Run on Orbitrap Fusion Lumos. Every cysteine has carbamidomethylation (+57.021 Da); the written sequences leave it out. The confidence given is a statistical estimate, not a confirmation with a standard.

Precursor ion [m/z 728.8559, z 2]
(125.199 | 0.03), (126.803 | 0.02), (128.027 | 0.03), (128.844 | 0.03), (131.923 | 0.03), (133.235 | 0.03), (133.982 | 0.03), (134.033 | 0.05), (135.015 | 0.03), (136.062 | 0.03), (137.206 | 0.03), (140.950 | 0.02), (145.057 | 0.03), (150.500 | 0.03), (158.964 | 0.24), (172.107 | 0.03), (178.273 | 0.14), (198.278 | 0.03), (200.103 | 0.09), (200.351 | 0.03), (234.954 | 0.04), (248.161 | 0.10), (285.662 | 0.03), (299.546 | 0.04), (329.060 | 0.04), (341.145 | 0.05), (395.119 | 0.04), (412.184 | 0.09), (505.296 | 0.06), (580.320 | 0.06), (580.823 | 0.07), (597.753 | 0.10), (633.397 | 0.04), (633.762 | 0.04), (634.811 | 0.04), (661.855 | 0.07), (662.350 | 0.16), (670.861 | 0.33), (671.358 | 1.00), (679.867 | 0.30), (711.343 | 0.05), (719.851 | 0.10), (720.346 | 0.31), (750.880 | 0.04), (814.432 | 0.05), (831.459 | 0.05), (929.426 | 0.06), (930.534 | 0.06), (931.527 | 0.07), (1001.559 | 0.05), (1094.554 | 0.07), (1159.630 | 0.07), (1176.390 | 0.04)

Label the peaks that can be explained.
y2 (248.161); y4 (505.296); y5 (633.397); y7 (929.426); b2 (200.103); y7-H3PO4 (831.459); y8-H3PO4 (930.534); y9-H3PO4 (1001.559); y11-H3PO4 (1159.630); y11-H3PO4++ (580.320); b4-NH3 (341.145); b5-NH3 (412.184); a2 (172.107); precursor-H3PO4++ (679.867); precursor-H2O++ (719.851); precursor-NH3++ (720.346); y11-H3PO4++ 13C (580.823)

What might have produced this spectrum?
QASAAVS[Phospho]EKKETK - 99%

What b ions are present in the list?
b2.

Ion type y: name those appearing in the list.
y2, y4, y5 and y7.